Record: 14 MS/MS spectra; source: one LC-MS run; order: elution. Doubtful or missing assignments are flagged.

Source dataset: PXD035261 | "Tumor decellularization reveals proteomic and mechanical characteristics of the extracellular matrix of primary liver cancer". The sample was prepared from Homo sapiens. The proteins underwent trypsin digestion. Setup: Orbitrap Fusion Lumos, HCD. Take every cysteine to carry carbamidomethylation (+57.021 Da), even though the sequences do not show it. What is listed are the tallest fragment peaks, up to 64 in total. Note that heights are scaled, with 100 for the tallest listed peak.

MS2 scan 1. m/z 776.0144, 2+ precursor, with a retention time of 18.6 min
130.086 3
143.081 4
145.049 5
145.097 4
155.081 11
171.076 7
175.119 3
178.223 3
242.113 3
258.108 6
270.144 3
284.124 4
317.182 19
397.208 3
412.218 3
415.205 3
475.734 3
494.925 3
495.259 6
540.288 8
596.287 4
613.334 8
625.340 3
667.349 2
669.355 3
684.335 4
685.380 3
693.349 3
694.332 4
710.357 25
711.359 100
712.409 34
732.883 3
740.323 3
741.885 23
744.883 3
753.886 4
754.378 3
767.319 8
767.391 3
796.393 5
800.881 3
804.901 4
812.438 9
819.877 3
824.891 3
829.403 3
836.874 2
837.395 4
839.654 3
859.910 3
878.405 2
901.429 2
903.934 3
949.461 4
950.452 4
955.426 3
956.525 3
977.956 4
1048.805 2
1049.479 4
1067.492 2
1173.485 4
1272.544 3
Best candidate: unidentified
Precursor neutral mass: 1550.014 Da

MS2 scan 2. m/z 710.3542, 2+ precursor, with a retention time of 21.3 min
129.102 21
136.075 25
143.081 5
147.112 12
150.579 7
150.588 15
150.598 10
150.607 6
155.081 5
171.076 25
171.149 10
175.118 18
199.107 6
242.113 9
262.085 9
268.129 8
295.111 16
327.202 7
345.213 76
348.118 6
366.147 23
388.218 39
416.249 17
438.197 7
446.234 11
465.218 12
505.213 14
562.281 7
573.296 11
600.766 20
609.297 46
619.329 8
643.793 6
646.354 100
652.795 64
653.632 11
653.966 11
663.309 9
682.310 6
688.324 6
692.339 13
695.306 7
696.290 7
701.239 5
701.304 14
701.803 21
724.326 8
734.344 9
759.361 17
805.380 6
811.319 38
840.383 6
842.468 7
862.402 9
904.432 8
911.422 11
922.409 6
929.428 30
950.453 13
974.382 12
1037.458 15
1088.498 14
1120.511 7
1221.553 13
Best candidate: VVTSEDQVQEGTK, favoured, 80%
Precursor neutral mass: 1418.694 Da
Fragment matches: y1-H2O at 129.102, y1 at 147.112, a2 at 171.149, y5 at 562.281, y8 at 904.432, y10 at 1120.511, y11 at 1221.553

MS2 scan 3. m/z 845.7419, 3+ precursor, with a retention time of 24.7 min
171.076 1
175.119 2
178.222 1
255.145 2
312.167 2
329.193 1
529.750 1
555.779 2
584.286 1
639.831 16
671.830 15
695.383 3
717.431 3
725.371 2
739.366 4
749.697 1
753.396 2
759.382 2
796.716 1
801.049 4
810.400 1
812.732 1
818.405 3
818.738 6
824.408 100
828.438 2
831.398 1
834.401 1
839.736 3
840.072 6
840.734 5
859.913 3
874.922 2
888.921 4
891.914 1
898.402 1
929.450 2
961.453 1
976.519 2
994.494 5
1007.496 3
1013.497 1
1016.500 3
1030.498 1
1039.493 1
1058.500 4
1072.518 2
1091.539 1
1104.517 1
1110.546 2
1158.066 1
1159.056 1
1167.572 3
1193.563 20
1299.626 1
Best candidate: no peptide assigned
Precursor neutral mass: 2534.204 Da

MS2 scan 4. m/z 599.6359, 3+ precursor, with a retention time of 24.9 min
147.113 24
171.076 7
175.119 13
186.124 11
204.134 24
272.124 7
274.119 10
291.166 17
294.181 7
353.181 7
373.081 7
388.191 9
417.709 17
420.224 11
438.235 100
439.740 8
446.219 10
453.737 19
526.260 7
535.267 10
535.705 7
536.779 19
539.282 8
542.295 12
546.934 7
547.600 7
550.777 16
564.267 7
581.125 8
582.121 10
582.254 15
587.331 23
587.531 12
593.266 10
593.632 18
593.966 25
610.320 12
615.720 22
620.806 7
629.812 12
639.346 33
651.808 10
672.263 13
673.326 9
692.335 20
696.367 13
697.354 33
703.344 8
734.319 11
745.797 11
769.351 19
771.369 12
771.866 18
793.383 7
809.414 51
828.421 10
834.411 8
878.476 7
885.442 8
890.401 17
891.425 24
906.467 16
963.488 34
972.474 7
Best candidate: RKEYDTLGHSAFTSGK, secure, 99%
Monoisotopic mass: 1795.8853 Da
Mass error: +0.3 ppm
Matched intensity: 40%
Protein match: DnaJ homolog subfamily B member 9 (DNAJB9, Q9UBS3)
Position in protein: 83-98
Precursor neutral mass: 1795.886 Da
Fragment matches: y1 at 147.113, y2-H2O at 186.124, y2 at 204.134, y3 at 291.166, b6-H2O(2+) at 388.191, y8(2+) at 417.709, y9(2+) at 446.219, b7(2+) at 453.737, y5 at 539.282, y15(3+) at 547.600, b9(2+) at 550.777, precursor-H2O(3+) at 593.632, precursor-NH3(3+) at 593.966, y6 at 610.320, b11-H2O(2+) at 620.806, b11(2+) at 629.812, b5 at 692.335, y7 at 697.354, b12(2+) at 703.344, b6 at 793.383, y8 at 834.411, a7 at 878.476, y9 at 891.425, b7 at 906.467, b8 at 963.488

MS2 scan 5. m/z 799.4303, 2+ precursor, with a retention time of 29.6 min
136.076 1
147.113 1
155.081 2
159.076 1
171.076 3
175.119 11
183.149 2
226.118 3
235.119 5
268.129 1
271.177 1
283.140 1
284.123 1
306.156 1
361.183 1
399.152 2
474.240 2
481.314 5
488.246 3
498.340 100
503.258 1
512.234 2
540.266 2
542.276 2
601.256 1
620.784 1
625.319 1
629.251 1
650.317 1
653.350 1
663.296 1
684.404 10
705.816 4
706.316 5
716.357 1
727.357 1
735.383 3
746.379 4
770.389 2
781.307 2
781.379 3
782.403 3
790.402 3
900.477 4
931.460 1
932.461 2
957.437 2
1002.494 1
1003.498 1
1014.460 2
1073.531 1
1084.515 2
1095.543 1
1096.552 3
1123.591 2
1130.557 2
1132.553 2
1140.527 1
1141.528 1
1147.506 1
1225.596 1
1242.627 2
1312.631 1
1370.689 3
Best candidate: KVGAENVAIVEPSER, probable, 90%
Monoisotopic mass: 1596.8471 Da
Mass error: -0.7 ppm
Matched intensity: 12%
Protein match: Sulfide:quinone oxidoreductase, mitochondrial (SQOR, Q9Y6N5)
Position in protein: 65-79
Precursor neutral mass: 1596.846 Da
Fragment matches: y1 at 175.119, y4 at 488.246, y6 at 716.357, y14(2+) at 735.383, y8 at 900.477, y10-NH3 at 1096.552, y11-NH3 at 1225.596, y11 at 1242.627, y13 at 1370.689

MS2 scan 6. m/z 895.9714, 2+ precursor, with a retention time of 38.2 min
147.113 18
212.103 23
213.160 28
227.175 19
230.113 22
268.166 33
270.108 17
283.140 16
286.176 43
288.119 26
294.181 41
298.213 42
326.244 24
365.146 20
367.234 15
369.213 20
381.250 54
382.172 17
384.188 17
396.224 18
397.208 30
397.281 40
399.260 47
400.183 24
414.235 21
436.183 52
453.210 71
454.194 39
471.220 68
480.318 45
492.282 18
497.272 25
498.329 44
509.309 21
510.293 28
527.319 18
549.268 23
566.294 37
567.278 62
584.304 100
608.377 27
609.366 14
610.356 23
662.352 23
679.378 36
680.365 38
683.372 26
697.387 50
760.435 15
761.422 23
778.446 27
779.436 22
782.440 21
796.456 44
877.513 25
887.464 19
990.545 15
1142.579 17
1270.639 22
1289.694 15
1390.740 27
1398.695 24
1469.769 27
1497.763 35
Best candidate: DATLTALDRGQQQVFK, probable, 90%
Monoisotopic mass: 1789.9323 Da
Mass error: -2.2 ppm
Matched intensity: 16%
Protein match: Trifunctional enzyme subunit alpha, mitochondrial (HADHA, P40939)
Position in protein: 391-406
Precursor neutral mass: 1789.928 Da
Fragment matches: y1 at 147.113, b3-H2O at 270.108, b3 at 288.119, y2 at 294.181, precursor-NH3(2+) at 887.464, y8 at 990.545, b11 at 1142.579, b12 at 1270.639, y11 at 1289.694, y12 at 1390.740, b13 at 1398.695, a14 at 1469.769, b14 at 1497.763

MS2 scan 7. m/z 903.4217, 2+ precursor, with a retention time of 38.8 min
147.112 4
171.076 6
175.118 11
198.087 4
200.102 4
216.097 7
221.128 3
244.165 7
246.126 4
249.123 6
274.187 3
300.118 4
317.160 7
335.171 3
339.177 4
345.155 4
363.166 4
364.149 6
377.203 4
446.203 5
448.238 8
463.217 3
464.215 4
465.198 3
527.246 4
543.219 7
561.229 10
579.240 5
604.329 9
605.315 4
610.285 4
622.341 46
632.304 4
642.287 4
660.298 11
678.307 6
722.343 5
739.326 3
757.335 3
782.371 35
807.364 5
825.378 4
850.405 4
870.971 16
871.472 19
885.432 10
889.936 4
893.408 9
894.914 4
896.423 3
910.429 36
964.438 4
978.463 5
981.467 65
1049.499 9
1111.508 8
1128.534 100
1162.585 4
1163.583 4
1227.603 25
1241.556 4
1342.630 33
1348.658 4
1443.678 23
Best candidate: GGTFTDVFAQCPGGHVR, secure, 99%
Monoisotopic mass: 1804.8315 Da
Mass error: -1.5 ppm
Matched intensity: 75%
Protein match: 5-oxoprolinase (OPLAH, O14841)
Position in protein: 15-31
Precursor neutral mass: 1804.829 Da
Fragment matches: y1 at 175.118, b3-H2O at 198.087, int AQ at 200.102, b3 at 216.097, int TF-CO at 221.128, int TF at 249.123, y2 at 274.187, a4 at 335.171, b4-H2O at 345.155, b4 at 363.166, int FTD at 364.149, b5-H2O at 446.203, int FTDV at 463.217, b5 at 464.215, int TFTD at 465.198, b6-H2O at 561.229, b6 at 579.240, y6-NH3 at 605.315, y6 at 622.341, b7-H2O at 660.298, b7 at 678.307, y13(2+) at 722.343, y7 at 782.371, b8-H2O at 807.364, b8 at 825.378, y8-NH3 at 893.408, precursor-NH3(2+) at 894.914, y8 at 910.429, y9-NH3 at 964.438, y9 at 981.467, y10-NH3 at 1111.508, y10 at 1128.534, y11 at 1227.603, y12 at 1342.630, y13 at 1443.678

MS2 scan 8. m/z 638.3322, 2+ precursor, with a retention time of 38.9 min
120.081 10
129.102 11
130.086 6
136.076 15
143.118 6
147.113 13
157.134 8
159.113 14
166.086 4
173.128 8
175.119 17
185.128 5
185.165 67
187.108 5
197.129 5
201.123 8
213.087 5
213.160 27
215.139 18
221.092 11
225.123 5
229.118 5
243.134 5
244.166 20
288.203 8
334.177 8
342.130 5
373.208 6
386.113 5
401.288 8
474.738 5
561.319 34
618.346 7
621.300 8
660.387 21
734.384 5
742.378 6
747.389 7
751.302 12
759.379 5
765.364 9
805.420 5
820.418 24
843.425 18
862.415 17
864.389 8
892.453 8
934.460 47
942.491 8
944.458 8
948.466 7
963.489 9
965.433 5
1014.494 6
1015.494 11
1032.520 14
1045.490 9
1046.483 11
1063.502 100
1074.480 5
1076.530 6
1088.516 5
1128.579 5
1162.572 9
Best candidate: LVENCVCLLR, secure, 99%
Monoisotopic mass: 1274.6475 Da
Mass error: +1.8 ppm
Matched intensity: 49%
Protein match: Catenin delta-1 (CTNND1, O60716)
Position in protein: 575-584
Precursor neutral mass: 1274.650 Da
Fragment matches: y1 at 175.119, a2 at 185.165, int VE-CO at 201.123, b2 at 213.160, int VE at 229.118, y2 at 288.203, y3 at 401.288, y4 at 561.319, y5 at 660.387, y6 at 820.418, y7 at 934.460, y8-H2O at 1045.490, y8-NH3 at 1046.483, y8 at 1063.502, y9 at 1162.572

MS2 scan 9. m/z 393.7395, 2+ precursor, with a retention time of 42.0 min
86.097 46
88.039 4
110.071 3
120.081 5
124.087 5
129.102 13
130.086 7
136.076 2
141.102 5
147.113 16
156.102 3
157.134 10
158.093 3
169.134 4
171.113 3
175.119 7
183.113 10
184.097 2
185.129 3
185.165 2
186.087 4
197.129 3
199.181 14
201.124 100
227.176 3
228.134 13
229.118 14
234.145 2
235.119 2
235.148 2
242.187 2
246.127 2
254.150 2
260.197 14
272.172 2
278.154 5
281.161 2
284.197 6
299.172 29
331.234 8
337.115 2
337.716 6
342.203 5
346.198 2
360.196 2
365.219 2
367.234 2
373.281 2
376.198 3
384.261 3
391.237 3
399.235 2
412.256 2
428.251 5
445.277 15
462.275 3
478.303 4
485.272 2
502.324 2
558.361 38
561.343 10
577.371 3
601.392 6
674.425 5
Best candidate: DLLNALK, secure, 98%
Monoisotopic mass: 785.4647 Da
Mass error: -0.3 ppm
Matched intensity: 72%
Precursor neutral mass: 785.464 Da
Fragment matches: imm(L/I) at 86.097, a1 at 88.039, y1-H2O at 129.102, y1-NH3 at 130.086, y1 at 147.113, int AL-CO at 157.134, int NA-CO at 158.093, int AL at 185.129, int NA at 186.087, int LL-CO at 199.181, a2 at 201.124, int LL at 227.176, int LN at 228.134, b2 at 229.118, y2-H2O at 242.187, y2 at 260.197, int LNA at 299.172, y3 at 331.234, b3 at 342.203, int LLNA at 412.256, y4-NH3 at 428.251, y4 at 445.277, y5 at 558.361

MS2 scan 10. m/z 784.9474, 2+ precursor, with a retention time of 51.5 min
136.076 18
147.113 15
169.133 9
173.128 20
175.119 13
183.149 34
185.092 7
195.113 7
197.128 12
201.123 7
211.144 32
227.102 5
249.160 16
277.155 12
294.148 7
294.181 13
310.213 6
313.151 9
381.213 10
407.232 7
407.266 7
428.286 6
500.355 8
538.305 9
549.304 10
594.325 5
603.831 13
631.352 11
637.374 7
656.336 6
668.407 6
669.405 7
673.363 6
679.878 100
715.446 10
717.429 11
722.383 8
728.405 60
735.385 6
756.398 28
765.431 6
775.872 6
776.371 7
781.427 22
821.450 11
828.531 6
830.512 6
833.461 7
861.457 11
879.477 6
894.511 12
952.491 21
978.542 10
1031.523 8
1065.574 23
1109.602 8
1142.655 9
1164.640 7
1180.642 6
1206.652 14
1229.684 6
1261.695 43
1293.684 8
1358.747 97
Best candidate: IPPPVIMVQNVSFK, secure, 99%
Monoisotopic mass: 1567.8796 Da
Mass error: +0.4 ppm
Matched intensity: 60%
Protein match: ATP-binding cassette sub-family F member 2 (ABCF2, Q9UG63)
Position in protein: 391-404
Precursor neutral mass: 1567.880 Da
Fragment matches: y1 at 147.113, int PV-CO at 169.133, a2 at 183.149, int PP at 195.113, int PV at 197.128, b2 at 211.144, y2-NH3 at 277.155, y2 at 294.181, int PVI at 310.213, y3 at 381.213, int PPVI at 407.266, int PPVIM at 538.305, y5 at 594.325, y11(2+) at 631.352, int PPVIMV at 637.374, y12(2+) at 679.878, y6 at 722.383, y13(2+) at 728.405, y7 at 821.450, y8 at 952.491, y9 at 1065.574, y10 at 1164.640, y11 at 1261.695, y12 at 1358.747

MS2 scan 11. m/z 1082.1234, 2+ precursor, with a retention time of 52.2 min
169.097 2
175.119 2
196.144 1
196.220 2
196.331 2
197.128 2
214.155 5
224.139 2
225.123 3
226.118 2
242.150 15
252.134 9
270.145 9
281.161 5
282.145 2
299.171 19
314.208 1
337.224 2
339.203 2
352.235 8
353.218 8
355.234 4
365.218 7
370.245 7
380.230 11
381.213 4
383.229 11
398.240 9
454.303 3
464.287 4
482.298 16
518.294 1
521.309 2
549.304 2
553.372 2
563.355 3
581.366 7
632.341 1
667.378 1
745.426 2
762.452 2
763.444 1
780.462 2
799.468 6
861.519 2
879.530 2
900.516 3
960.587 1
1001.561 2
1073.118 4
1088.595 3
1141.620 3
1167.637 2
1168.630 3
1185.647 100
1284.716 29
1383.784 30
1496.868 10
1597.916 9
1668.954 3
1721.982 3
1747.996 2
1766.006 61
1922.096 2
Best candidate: QLGVPATIVVPSTTPALTIER, secure, 99%
Monoisotopic mass: 2162.2311 Da
Mass error: +0.5 ppm
Matched intensity: 87%
Protein match: L-serine dehydratase/L-threonine deaminase (SDS, P20132)
Position in protein: 78-98
Precursor neutral mass: 2162.232 Da
Fragment matches: int PA at 169.097, y1 at 175.119, int VP at 197.128, a2 at 214.155, b2-H2O at 224.139, b2-NH3 at 225.123, b2 at 242.150, int PAT-H2O at 252.134, int PAT at 270.145, b3-H2O at 281.161, b3-NH3 at 282.145, b3 at 299.171, int TIV at 314.208, a4 at 370.245, b4-H2O at 380.230, b4-NH3 at 381.213, int PATI at 383.229, b4 at 398.240, int PATIV at 482.298, y4 at 518.294, b6-NH3 at 549.304, int PATIVV at 581.366, b7 at 667.378, b8-H2O at 762.452, b8 at 780.462, y7 at 799.468, b9-H2O at 861.519, b9 at 879.530, y8 at 900.516, b10-H2O at 960.587, y9 at 1001.561, precursor-H2O(2+) at 1073.118, y10 at 1088.595, y11-H2O at 1167.637, y11-NH3 at 1168.630, y11 at 1185.647, y12 at 1284.716, y13 at 1383.784, y14 at 1496.868, y15 at 1597.916, y16 at 1668.954, y17-H2O at 1747.996, y17 at 1766.006, y19 at 1922.096

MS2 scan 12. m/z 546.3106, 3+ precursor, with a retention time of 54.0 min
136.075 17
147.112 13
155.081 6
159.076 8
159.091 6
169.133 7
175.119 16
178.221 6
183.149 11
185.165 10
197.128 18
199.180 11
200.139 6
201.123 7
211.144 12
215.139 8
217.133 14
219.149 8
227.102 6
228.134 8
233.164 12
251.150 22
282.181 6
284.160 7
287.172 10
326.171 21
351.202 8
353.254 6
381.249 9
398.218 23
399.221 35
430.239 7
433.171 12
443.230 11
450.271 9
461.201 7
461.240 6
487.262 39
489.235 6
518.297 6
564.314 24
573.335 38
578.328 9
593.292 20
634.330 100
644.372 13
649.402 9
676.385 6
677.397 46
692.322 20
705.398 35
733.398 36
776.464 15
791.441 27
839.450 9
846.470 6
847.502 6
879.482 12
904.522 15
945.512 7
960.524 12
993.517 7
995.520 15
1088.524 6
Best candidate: AGVPPGVVNIVFGTGPR, secure, 99%
Monoisotopic mass: 1635.9097 Da
Mass error: +0.2 ppm
Matched intensity: 42%
Protein match: 2-aminomuconic semialdehyde dehydrogenase (ALDH8A1, Q9H2A2)
Position in protein: 197-213
Precursor neutral mass: 1635.910 Da
Fragment matches: y1 at 175.119, a3 at 200.139, b3 at 228.134, int GVPP at 351.202, y4 at 430.239, int PPGVV at 450.271, y5 at 487.262, int PPGVVN at 564.314, b7 at 578.328, y6 at 634.330, a8 at 649.402, b8 at 677.397, y14(2+) at 705.398, y7 at 733.398, b9 at 791.441, b10 at 904.522, y9 at 960.524

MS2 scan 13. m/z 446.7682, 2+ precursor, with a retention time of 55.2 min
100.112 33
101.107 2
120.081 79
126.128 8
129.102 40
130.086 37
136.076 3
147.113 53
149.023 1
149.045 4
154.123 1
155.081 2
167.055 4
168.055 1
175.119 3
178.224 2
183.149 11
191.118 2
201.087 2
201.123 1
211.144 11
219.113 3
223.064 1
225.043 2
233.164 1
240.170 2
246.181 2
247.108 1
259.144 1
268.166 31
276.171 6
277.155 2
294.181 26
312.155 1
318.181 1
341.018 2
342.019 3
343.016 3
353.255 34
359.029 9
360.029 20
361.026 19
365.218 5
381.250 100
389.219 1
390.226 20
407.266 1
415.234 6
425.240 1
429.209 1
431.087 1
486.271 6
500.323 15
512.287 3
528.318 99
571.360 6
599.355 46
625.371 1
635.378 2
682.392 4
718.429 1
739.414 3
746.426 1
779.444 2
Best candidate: unassigned
Precursor neutral mass: 891.522 Da

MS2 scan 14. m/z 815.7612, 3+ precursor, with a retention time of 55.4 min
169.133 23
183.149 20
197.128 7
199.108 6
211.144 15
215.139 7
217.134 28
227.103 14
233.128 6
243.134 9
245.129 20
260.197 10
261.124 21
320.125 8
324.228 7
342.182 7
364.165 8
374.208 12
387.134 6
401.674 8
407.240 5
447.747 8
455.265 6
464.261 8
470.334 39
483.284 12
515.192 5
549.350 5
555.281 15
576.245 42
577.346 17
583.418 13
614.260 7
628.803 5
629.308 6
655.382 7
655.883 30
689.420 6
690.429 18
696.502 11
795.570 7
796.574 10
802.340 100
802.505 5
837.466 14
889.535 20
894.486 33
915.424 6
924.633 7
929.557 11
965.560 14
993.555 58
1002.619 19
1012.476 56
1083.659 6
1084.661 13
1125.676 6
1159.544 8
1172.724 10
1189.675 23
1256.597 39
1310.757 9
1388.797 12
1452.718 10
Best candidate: AVVHGILM(ox)GVPVPFPIPEPDGCK, secure, 99%
Monoisotopic mass: 2444.2596 Da
Mass error: +0.9 ppm
Matched intensity: 66%
Protein match: NPC intracellular cholesterol transporter 2 (NPC2, P61916)
Position in protein: 72-94
Precursor neutral mass: 2444.262 Da
Fragment matches: int VP-CO at 169.133, int PI-CO at 183.149, int VP at 197.128, int PE-CO at 199.108, int PI at 211.144, int PF-CO at 217.134, int PE at 227.103, int PF at 245.129, int PFP at 342.182, y3 at 364.165, int ILM(ox) at 374.208, y7(2+) at 401.674, b4 at 407.240, b9(2+) at 447.747, int PFPI at 455.265, b5 at 464.261, a6 at 549.350, y5 at 576.245, b6 at 577.346, y11(2+) at 628.803, y11(2+) M+1 at 629.308, b7 at 690.429, y7 at 802.340, b8 at 837.466, b9 at 894.486, y8 at 915.424, b10-CH4SO at 929.557, a10 at 965.560, b10 at 993.555, y9 at 1012.476, b12-CH4SO at 1125.676, y10 at 1159.544, b12 at 1189.675, y11 at 1256.597, y13 at 1452.718
Looks chimeric with: FGDPECQVILPLLK (2+), giving y2 at 260.197, b3 at 320.125, y4 at 470.334, y5 at 583.418, y6 at 696.502, y7 at 795.570, y9 at 1083.659